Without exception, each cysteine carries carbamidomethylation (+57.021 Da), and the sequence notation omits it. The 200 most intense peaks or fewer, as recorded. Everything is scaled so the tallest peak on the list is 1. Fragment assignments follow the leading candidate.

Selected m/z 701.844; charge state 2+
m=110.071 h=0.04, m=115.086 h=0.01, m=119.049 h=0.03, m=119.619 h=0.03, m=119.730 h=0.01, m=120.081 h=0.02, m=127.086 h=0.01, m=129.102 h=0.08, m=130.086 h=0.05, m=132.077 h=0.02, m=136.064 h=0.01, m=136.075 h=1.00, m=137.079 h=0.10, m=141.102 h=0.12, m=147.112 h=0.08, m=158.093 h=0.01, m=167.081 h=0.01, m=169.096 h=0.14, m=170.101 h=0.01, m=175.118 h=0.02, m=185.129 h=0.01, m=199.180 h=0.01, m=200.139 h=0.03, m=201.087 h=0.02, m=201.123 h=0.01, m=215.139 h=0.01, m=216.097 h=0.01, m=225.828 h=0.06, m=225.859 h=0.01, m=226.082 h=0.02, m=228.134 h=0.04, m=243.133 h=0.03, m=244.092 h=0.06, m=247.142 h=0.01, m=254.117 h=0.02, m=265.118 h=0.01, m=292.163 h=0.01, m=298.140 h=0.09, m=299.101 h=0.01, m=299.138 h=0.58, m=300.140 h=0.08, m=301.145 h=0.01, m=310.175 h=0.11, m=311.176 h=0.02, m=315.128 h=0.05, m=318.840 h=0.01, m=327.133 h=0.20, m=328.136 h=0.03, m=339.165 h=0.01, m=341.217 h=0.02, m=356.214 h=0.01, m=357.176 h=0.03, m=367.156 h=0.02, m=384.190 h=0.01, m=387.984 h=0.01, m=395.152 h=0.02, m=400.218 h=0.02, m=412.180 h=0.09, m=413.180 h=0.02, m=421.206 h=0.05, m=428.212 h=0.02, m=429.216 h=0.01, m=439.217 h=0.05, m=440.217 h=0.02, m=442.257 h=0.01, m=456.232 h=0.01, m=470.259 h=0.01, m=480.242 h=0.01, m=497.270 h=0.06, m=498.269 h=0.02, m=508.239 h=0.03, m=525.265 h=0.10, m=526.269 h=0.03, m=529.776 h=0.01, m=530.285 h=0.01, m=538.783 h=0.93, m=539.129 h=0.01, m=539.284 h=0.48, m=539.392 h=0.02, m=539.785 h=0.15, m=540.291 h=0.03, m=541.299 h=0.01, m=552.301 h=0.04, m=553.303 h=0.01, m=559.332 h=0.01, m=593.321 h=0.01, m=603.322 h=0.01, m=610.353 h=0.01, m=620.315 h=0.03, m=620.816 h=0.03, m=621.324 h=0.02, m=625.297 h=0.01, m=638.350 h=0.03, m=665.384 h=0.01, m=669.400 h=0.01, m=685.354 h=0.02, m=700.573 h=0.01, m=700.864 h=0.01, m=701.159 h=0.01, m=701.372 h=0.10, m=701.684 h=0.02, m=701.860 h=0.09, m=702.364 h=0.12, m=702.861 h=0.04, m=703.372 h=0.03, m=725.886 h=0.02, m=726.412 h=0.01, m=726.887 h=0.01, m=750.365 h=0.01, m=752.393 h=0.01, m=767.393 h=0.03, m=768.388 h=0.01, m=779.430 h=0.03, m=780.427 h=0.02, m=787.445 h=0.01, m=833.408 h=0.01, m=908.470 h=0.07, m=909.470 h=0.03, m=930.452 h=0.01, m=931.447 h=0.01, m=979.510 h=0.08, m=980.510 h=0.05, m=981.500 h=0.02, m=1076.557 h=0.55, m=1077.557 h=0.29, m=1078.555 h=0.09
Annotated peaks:
| m/z | ion |
|---|---|
| 136.075 | immonium Y |
| 538.783 | y9^2 |
| 299.138 | a2 |
| 1076.557 | y9 |
| 539.284 | y9^2+i |
| 1077.557 | y9+i |
| 327.133 | b2 |
| 539.785 | y9^2+2i |
| 169.096 | int. PA |
| 141.102 | int. PA-CO |
| 310.175 | y2 |
| 525.265 | int. PAENL |
| 137.079 | immonium Y+i |
| 412.180 | int. PAEN |
| 1078.555 | y9+2i |
| 298.140 | int. PAE |
| 300.140 | a2+i |
| 147.112 | y1 |
| 129.102 | y1-H2O |
| 979.510 | y8 |
| 908.470 | y7 |
| 244.092 | int. EN |
| 130.086 | y1-NH3 |
| 315.128 | int. AEN |
| 439.217 | y3 |
| 421.206 | y3-H2O |
| 980.510 | y8+i |
| 552.301 | y4 |
| 228.134 | int. NL |
| 638.350 | int. PAENLI |
| 328.136 | b2+i |
| 779.430 | y6 |
| 620.816 | y10^2+i |
| 357.176 | int. ENL |
| 620.315 | y10^2 |
| 243.133 | int. IE |
| 526.269 | int. PAENL+i |
| 200.139 | int. NL-CO |
| 909.470 | y7+i |
| 540.291 | y9^2+3i |
| 428.212 | int. AENL |
| 311.176 | y2+i |
| 201.087 | int. AE |
| 413.180 | int. PAEN+i |
| 341.217 | int. NLI |
| 226.082 | int. EN-H2O |
| 621.324 | y10^2+2i |
| 440.217 | y3+i |
| 215.139 | int. IE-CO |
| 665.384 | y5 |
| 429.216 | int. AENL+i |
| 292.163 | y2-H2O |
| 470.259 | int. ENLI |
| 553.303 | y4+i |
| 339.165 | int. ENL-H2O |
| 529.776 | y9-H2O^2 |
| 216.097 | int. EN-CO |
| 170.101 | int. PA+i |
| 356.214 | int. LIE |
| 301.145 | a2+2i |
Leading candidate: YYPAENLIEYK
Est. probability: 99%
Close rivals: n/a
Modified residues: none
Chemical formula: C67H95N13O20
Calculated monoisotopic mass: 1401.6816 Da
Share of listed intensity explained: 83%
Bonds covered: 10 of 10
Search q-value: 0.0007
Protein match: PHD finger protein 10 (PHF10, Q8WUB8)
Position in protein: 68-78
Protein's organism: Homo sapiens
Observed mass: 1401.673 Da
Cleavage: one end was not made by the enzyme
Order taken from the database: none

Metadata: Biological source: Homo sapiens. Structural study of the recombinant 13-subunit human PBAF chromatin remodeling complex bound to an in vitro acetylated nucleosome in the ADP-BeF3 state. Cross-linking mass spectrometry of the PBAF-nucleosome complex supported cryo-EM model building; the three runs are repeat injections of one cross-linked sample. Conditions of this sample: strain: Expi293F; material: purified recombinant PBAF complex bound to acetylated nucleosome; treatment: DSS cross-linking with ADP-BeF3. The proteins were cleaved with trypsin. Fragmentation: HCD; instrument: Q Exactive.